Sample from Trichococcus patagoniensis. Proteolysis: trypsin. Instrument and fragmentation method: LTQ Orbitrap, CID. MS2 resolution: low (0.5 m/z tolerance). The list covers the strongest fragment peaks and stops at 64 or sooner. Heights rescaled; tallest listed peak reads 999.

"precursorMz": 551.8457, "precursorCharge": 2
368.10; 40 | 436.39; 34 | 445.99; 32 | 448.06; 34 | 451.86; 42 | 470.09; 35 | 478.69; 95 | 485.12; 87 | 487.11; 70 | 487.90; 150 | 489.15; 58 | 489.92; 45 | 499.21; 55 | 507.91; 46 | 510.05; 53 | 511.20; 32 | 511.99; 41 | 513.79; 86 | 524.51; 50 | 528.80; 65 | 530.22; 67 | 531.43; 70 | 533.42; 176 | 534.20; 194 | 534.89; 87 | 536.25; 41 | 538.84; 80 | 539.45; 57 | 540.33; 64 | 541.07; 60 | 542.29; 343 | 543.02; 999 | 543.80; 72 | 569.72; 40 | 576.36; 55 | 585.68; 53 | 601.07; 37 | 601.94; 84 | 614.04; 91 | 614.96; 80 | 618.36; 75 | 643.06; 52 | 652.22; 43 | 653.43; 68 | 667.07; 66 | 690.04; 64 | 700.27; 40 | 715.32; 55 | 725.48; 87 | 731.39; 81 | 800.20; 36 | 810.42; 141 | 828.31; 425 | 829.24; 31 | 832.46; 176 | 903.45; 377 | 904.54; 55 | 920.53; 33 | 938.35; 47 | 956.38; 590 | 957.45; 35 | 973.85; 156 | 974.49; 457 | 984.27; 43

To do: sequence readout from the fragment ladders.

The precursor, m/z 551.8457 with charge state 2+, has neutral mass 1101.677 Da.

The y series is read from the C-terminus and starts from water plus a proton (19.018):
y ion 489.15: +470.13 = unidentified residues
y ion 618.36: +129.21 = E
y ion 731.39: +113.03 = L/I
y ion 832.46: +101.07 = T
y ion 903.45: +70.99 = A
y ion 974.49: +71.04 = A
From the last y ion to the intact peptide (MH+): 128.19 = K/Q

Take a proton (1.007) as the start and read the b series from the N-terminus:
b ion 485.12: +484.11 = unidentified residues
b ion 614.04: +128.92 = E
b ion 715.32: +101.28 = T
b ion 828.31: +112.99 = L/I
b ion 956.38: +128.07 = K/Q
MH+ less water exceeds the last b ion by 128.29, corresponding to K/Q

The matched sequence, KAATIETLKK, has a theoretical mass of 1101.676 Da. The ladders do not distinguish L from I or K from Q.

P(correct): 0.99
Peak annotations:
| m/z | ion |
|---|---|
| 478.69 | b9²⁺ or y9-H2O²⁺ |
| 485.12 | b5 |
| 487.90 | y9²⁺ |
| 489.15 | y4 |
| 543.02 | precursor-H2O²⁺ |
| 614.04 | b6 |
| 618.36 | y5 |
| 715.32 | b7 |
| 731.39 | y6 |
| 810.42 | b8-H2O |
| 828.31 | b8 |
| 829.24 | b8+i |
| 832.46 | y7 |
| 903.45 | y8 |
| 904.54 | y8+i |
| 956.38 | b9 |
| 974.49 | y9 |